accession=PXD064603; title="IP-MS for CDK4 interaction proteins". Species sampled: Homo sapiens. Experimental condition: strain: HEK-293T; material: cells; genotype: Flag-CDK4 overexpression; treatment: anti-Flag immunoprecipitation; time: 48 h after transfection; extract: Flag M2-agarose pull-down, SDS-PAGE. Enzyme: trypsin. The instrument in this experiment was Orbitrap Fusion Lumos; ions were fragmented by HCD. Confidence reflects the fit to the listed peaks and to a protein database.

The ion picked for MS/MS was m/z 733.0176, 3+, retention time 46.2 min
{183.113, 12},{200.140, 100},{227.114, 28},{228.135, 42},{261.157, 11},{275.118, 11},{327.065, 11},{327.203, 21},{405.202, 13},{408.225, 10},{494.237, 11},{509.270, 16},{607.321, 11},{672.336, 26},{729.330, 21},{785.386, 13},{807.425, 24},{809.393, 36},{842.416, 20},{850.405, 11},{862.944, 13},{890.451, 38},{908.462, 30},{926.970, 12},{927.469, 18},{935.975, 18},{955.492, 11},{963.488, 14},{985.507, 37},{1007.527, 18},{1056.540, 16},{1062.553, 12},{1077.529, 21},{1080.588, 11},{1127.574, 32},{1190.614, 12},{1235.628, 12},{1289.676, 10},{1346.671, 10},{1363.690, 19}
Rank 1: [Carbamidomethyl]-NMDPLNDNVATLLHQSSDR
Confidence: very low
Next best: NMD[Carbamidomethyl]PLNDNVATLLHQSSDR, very low; NM[Carbamidomethyl]DPLNDNVATLLHQSSDR, very low
The site of the modification is ambiguous.
Peaks accounted for, assuming the first: {"a2": 275.118, "y6": 729.330, "y14^2+": 785.386, "y7": 842.416, "y16^2+": 890.451, "y8": 955.492, "y9": 1056.540, "y10": 1127.574}